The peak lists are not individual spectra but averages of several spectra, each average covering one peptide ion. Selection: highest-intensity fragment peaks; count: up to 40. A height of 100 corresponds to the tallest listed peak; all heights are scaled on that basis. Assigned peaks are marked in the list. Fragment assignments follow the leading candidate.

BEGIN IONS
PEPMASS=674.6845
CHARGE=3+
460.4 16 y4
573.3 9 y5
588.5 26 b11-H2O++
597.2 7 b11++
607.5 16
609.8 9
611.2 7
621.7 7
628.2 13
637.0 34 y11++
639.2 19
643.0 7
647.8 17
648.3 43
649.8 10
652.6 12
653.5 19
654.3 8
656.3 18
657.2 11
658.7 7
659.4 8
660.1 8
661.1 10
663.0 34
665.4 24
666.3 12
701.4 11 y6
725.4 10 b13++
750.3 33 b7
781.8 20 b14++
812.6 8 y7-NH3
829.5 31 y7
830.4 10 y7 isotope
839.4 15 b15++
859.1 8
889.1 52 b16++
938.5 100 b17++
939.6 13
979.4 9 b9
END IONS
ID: TGEYEAVTQTLQQIDVVK - 0.90
Modifications: none | Formula: C88H144N22O32 | Intensity explained: 53% | Backbone bonds with an ion: 9 of 17 | Protein match: Uncharacterized dipeptidase C3A11.10c (SPAC3A11.10c, O14124) | Position in protein: 129-146 | Protein's organism: Schizosaccharomyces pombe

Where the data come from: The specimen is from Schizosaccharomyces pombe. Ion dissociation was performed by CID. Fragment masses are of low resolution, good to about 0.5 m/z.